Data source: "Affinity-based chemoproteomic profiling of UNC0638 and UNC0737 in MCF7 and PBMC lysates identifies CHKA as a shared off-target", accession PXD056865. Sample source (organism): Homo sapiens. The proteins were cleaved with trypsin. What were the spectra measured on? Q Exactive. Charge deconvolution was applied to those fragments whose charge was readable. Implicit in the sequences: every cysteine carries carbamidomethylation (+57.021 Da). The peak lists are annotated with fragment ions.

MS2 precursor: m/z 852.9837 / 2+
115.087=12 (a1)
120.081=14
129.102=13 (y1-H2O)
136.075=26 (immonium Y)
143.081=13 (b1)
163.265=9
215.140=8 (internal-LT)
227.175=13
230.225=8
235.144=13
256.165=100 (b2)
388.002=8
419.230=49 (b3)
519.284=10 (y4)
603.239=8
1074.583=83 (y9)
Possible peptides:
1. (+43.01)-VIYVLPMLTIKEDK	outside chance
Observed mass: 1703.953 Da